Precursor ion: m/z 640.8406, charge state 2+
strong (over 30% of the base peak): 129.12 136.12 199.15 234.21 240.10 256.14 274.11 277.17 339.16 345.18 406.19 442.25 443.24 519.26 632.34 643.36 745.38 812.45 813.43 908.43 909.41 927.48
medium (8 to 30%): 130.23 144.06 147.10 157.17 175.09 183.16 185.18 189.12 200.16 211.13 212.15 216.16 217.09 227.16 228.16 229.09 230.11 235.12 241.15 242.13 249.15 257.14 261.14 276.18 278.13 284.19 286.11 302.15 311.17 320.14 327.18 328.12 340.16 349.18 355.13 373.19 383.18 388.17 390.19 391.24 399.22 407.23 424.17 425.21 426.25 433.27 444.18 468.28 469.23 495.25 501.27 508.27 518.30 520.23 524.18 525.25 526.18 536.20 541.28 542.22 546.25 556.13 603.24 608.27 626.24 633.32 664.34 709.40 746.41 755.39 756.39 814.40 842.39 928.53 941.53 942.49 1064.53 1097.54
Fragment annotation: 129.12 y(1)-H2O; 136.12 imm. Y; 147.10 y(1); 189.12 a(2); 199.15 b(2)-H2O; 216.16 y(2)-H2O; 217.09 b(2); 234.21 y(2); 256.14 b(3)-H2O; 274.11 b(3); 345.18 a(4); 349.18 y(3); 355.13 b(4)-H2O; 373.19 b(4); 388.17 y(4)-H2O; 406.19 y(4); 407.23 y(4) isotope; 501.27 y(5)-H2O; 508.27 a(5); 518.30 b(5)-H2O; 519.26 y(5); 520.23 y(5) isotope; 536.20 b(5); 632.34 y(6); 633.32 y(6) isotope; 745.38 y(7); 746.41 y(7) isotope; 908.43 y(8); 909.41 y(8) isotope; 1064.53 y(10)
Proposed sequence: DTGVYLLIGDSK
ID confidence: near certain
Modifications: none | Formula: C57H93N13O20 | Calculated mass: 1279.6660 Da | Mass error: +0.5 ppm | Taxon: Trichodesmium erythraeum | Residues the ladder does not order: D1-T2

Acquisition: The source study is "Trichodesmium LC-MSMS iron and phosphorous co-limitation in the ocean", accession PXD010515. Origin (species): Trichodesmium erythraeum IMS101. Experimental condition: strain: IMS101. Protease: trypsin. The experiment used Orbitrap Fusion as its mass spectrometer. Fragment masses are of low resolution, good to about 0.5 m/z.